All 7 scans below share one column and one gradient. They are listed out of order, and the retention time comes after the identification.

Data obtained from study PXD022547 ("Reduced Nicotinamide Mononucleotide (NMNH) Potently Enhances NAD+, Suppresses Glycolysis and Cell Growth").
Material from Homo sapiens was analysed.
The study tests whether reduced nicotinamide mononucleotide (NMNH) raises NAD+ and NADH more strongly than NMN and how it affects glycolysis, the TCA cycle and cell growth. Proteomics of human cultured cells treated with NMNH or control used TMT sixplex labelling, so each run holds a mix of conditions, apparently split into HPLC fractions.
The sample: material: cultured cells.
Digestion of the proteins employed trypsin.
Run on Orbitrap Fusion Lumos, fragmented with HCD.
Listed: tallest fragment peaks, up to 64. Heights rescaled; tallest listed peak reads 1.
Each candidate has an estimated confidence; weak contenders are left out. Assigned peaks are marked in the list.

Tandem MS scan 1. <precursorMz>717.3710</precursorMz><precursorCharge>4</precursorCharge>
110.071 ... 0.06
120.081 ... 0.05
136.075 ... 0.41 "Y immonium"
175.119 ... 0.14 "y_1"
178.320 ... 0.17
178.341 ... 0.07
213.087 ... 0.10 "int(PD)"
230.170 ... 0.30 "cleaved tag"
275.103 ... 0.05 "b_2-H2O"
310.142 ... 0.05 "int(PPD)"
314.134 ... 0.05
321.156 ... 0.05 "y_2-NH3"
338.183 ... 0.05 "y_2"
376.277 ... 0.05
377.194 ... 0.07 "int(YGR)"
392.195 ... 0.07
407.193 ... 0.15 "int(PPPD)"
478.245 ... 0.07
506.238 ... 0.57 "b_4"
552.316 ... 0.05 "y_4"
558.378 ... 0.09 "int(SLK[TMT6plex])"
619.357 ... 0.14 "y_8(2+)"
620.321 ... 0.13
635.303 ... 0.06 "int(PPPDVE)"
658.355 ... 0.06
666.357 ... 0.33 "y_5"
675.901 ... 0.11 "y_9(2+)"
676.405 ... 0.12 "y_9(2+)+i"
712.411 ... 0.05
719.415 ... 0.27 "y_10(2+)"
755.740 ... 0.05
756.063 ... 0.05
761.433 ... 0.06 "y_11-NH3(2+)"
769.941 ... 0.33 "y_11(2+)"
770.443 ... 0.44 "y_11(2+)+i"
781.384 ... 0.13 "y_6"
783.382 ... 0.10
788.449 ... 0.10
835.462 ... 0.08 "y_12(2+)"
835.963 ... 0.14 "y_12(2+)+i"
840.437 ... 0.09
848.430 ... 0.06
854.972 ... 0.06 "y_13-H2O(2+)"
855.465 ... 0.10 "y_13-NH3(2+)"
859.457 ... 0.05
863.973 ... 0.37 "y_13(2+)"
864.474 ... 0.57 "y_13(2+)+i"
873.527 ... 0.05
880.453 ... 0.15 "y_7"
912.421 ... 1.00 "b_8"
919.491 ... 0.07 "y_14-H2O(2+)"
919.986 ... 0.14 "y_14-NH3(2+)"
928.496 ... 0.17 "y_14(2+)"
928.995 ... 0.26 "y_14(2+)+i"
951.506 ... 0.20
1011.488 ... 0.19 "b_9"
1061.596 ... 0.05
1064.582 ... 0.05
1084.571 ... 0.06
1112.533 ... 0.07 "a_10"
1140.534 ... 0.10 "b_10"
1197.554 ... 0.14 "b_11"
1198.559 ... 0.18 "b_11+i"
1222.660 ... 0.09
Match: [Acetyl]-SYGRPPPDVEGMTSLK[TMT6plex]VDNLTYR
Estimated confidence: 99%
RT (min): 68.7

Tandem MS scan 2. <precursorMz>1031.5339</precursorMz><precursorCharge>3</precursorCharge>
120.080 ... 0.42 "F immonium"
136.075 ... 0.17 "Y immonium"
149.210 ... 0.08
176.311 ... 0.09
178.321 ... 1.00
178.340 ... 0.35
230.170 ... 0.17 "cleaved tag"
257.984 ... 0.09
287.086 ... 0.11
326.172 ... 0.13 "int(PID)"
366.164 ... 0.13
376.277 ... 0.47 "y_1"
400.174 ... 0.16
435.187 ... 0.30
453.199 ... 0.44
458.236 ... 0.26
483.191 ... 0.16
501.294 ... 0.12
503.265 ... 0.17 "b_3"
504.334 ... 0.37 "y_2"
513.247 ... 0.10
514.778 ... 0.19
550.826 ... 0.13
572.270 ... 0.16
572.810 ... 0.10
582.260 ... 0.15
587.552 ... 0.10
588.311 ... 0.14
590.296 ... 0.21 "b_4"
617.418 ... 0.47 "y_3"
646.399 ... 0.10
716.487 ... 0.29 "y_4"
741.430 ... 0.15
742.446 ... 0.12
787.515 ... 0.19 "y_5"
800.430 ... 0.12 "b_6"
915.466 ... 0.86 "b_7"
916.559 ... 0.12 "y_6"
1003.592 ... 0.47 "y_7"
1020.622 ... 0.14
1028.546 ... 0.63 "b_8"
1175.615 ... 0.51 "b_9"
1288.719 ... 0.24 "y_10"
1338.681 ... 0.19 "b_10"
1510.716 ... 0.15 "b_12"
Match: [TMT6plex]-ASDSPIDLFYGDFFGDISEAVIQK[TMT6plex]
Estimated confidence: 99%
RT (min): 108.5

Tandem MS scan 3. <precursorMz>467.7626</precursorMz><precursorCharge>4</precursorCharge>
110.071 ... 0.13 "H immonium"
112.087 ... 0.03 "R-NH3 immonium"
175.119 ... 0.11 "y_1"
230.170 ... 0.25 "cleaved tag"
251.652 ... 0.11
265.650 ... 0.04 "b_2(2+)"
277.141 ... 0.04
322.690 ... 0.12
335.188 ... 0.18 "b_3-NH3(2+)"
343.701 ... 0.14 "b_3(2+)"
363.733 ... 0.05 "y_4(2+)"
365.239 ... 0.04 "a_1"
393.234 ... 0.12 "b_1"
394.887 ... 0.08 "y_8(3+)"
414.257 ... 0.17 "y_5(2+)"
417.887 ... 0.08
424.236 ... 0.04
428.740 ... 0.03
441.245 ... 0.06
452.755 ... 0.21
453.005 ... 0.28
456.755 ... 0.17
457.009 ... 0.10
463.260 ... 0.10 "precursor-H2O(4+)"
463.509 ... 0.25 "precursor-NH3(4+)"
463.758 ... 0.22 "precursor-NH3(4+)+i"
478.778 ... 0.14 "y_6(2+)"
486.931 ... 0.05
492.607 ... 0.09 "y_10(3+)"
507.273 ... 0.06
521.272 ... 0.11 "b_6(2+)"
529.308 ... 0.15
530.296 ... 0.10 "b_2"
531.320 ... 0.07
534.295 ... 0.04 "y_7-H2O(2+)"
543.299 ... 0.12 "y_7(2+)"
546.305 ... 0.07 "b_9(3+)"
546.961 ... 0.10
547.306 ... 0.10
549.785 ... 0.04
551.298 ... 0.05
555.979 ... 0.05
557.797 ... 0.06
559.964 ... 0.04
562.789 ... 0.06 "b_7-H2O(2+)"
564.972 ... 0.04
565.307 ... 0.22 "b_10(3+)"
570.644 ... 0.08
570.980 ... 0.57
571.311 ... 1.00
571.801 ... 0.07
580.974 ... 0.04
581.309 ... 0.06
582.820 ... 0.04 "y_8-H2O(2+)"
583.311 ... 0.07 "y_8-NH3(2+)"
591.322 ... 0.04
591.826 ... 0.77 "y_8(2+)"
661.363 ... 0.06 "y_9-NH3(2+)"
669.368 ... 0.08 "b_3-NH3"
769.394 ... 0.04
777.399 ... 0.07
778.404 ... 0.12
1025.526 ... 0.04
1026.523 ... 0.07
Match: [TMT6plex]-YHRPEETHK[TMT6plex]GR
Estimated confidence: 99%
RT (min): 17.4

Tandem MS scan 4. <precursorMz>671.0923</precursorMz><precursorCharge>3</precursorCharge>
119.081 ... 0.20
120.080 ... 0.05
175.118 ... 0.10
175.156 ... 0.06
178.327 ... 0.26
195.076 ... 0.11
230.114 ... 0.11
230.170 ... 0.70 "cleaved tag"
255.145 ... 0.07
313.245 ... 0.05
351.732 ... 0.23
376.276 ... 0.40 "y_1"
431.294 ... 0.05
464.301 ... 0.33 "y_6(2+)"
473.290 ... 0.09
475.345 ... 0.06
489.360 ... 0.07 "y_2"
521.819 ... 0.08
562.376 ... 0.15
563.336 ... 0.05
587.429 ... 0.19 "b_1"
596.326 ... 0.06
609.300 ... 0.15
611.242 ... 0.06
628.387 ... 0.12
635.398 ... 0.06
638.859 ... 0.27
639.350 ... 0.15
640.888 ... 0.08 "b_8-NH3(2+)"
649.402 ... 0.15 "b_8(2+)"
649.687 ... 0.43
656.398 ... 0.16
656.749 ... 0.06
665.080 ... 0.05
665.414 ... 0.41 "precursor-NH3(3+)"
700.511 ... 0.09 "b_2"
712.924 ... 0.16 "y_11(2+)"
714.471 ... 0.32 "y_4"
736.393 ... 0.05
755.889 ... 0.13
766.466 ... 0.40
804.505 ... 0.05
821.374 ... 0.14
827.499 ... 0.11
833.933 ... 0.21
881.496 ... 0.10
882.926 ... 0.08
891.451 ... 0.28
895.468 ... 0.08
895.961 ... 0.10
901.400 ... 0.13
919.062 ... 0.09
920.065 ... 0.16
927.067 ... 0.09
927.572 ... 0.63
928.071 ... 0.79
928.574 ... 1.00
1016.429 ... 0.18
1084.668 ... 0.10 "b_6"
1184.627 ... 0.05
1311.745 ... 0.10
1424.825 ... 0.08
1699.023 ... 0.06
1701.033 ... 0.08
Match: [TMT6plex]-K[TMT6plex]LGPTEGRPQLK[TMT6plex]
Estimated confidence: 99%
RT (min): 33.8

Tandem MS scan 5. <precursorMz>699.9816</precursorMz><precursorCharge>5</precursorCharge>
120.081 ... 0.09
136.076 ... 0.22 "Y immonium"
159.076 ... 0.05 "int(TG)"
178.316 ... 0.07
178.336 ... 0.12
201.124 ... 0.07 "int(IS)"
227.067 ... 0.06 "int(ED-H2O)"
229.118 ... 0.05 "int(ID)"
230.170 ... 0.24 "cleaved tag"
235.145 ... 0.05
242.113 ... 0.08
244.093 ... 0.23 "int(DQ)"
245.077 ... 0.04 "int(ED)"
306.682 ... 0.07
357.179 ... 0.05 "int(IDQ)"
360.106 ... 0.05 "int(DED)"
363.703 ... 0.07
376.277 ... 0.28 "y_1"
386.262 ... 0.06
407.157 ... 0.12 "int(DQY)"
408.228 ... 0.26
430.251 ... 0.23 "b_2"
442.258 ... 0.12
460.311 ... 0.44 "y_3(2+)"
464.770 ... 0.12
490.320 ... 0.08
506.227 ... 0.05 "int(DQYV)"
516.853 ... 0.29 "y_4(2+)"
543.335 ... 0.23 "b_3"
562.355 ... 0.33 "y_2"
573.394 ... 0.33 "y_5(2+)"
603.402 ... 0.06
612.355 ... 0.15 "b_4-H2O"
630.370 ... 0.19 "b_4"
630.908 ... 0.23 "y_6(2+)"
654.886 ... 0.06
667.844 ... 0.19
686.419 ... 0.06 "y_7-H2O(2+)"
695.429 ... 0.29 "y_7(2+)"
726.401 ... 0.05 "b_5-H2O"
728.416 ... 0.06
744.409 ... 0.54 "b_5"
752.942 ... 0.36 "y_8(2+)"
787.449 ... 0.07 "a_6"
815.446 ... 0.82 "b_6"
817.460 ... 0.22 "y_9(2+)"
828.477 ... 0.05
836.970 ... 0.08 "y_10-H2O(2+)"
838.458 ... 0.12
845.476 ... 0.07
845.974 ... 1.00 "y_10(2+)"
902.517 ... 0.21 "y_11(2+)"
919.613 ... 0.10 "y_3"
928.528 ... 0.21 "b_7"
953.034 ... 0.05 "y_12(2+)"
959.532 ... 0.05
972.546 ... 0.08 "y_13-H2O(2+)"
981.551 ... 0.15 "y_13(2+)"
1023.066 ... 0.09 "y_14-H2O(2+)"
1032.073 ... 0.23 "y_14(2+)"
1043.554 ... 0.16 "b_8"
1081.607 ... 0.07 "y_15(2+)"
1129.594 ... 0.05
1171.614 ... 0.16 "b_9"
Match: [TMT6plex]-AEISNAIDQYVTGTIGEDEDLIK[TMT6plex]WK[TMT6plex]
Estimated confidence: 99%
RT (min): 103.3

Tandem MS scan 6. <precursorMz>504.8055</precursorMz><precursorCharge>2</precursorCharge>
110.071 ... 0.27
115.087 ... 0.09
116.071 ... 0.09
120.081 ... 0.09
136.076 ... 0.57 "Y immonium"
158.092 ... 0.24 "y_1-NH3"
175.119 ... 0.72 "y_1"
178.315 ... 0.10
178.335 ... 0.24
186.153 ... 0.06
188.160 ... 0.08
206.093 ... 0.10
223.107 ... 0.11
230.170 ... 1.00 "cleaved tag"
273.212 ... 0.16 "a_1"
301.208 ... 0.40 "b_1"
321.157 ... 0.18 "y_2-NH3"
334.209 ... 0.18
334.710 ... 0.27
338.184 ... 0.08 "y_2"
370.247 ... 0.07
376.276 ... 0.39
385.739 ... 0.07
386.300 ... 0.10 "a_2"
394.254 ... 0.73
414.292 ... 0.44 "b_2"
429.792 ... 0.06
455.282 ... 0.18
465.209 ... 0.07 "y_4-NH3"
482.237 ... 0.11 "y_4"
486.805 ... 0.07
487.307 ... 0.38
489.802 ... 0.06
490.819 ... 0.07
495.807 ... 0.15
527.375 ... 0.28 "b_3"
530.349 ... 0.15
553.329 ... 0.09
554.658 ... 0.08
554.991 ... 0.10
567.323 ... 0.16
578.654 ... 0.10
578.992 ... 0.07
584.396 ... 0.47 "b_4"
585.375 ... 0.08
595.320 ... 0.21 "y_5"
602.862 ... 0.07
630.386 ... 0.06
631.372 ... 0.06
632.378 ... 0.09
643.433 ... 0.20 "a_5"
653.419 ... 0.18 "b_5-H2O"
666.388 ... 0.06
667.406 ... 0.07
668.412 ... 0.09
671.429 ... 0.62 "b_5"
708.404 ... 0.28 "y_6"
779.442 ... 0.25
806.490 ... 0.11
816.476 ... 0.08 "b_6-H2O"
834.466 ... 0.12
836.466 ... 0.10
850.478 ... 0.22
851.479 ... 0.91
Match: [TMT6plex]-AILGSYR
Estimated confidence: 99%
RT (min): 37.3

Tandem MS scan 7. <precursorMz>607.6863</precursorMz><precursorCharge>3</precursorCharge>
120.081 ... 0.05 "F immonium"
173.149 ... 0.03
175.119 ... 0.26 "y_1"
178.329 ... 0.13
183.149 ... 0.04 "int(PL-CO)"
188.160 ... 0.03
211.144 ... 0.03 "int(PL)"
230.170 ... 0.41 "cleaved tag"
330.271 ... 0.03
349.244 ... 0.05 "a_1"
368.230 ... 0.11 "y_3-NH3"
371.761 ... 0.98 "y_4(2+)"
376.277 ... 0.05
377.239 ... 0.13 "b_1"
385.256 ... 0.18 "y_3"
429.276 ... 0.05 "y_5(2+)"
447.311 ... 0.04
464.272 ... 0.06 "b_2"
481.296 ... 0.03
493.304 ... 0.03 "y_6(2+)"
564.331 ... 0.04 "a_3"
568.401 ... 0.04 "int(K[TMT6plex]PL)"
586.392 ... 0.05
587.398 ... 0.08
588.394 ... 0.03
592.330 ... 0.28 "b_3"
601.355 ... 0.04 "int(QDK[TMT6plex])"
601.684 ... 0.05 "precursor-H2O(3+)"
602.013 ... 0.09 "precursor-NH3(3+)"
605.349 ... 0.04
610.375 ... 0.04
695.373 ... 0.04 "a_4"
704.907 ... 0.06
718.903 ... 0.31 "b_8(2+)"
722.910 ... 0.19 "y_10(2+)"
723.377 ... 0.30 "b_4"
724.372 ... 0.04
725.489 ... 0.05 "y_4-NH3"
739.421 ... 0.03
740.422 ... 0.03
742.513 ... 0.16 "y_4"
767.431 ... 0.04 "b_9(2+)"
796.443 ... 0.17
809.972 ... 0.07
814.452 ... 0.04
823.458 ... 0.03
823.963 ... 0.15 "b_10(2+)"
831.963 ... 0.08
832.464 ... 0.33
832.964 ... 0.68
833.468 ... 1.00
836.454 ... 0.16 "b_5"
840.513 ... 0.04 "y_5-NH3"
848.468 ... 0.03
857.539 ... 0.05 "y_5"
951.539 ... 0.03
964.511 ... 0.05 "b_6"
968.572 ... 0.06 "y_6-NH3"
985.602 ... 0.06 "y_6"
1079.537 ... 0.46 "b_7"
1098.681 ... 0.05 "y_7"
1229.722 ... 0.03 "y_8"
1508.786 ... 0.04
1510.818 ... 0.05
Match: [TMT6plex]-FSQMLQDK[TMT6plex]PLR
Estimated confidence: 99%
RT (min): 56.4